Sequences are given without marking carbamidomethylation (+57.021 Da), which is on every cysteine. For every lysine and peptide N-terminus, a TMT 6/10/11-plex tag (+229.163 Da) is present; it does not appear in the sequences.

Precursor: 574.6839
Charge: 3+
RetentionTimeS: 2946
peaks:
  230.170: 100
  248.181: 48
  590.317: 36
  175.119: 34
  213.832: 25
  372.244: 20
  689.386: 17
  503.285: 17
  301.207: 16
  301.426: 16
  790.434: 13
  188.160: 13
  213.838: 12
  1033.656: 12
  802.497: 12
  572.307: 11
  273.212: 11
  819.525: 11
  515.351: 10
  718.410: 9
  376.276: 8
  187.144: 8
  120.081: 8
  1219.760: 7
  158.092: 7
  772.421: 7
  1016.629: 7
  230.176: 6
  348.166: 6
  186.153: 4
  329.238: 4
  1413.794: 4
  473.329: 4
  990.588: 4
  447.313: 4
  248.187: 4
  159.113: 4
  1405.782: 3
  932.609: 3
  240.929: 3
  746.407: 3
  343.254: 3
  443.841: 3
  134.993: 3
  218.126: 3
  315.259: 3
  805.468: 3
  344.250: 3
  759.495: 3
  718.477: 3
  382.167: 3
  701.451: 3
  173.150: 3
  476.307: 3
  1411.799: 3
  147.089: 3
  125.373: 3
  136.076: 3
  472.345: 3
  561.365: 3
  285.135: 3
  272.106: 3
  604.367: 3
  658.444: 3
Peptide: AAMSVTLTSVKR
Estimated probability: 99%
Mods: only the fixed ones; Precursor error: +1.4 ppm; Matched intensity: 58%; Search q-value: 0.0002; Stretches of unproven order: S9-K11
Marked peaks:
| m/z | ion |
|---|---|
| 230.170 | cleaved tag |
| 590.317 | b4 |
| 175.119 | y1 |
| 372.244 | b2 |
| 689.386 | b5 |
| 503.285 | b3 |
| 301.207 | b1 |
| 790.434 | b6 |
| 1033.656 | y7 |
| 802.497 | y5-NH3 |
| 572.307 | b4-H2O |
| 273.212 | a1 |
| 819.525 | y5 |
| 515.351 | y2-NH3 |
| 1219.760 | y9 |
| 158.092 | y1-NH3 |
| 772.421 | b6-H2O |
| 1016.629 | y7-NH3 |
| 932.609 | y6 |
| 344.250 | a2 |
| 718.477 | y4 |
| 701.451 | y4-NH3 |

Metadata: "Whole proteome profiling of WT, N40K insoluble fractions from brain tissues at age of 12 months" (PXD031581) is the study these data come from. In terms of species, the sample is from Mus musculus. Recorded for this sample: run type: fraction series; material: hippocampus; time: 12 months of age; extract: RIPA-insoluble fraction (8 M urea, 2% SDS); tmt mix: wild type and N40K transgenic; fraction: 35. Peptides were produced with trypsin as the protease. Precursors were fragmented using HCD; instrument: Q Exactive HF.